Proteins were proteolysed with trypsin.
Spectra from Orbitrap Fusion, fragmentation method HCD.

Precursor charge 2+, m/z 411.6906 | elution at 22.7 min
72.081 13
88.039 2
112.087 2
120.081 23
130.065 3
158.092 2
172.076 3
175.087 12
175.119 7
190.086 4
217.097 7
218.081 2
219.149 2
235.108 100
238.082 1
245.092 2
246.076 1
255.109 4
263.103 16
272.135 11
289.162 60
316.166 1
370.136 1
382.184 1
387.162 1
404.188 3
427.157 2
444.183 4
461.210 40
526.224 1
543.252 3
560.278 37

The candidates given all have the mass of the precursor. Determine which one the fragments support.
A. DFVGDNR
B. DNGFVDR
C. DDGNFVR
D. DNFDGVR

Answer: A, DFVGDNR. The b and y ion matches total 6 for A, 1 for B, 1 for C and 1 for D.

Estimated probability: 0.99
Fragment matches: 235.108: a2, 289.162: y2, 461.210: y4, 560.278: y5, 120.081: F immonium, 263.103: b2, 72.081: V immonium, 272.135: y2-NH3, 175.119: y1, 444.183: y4-NH3, 543.252: y5-NH3, 404.188: y3, 245.092: b2-H2O, 88.039: a1, 158.092: y1-NH3, 112.087: R-NH3 immonium, 387.162: y3-NH3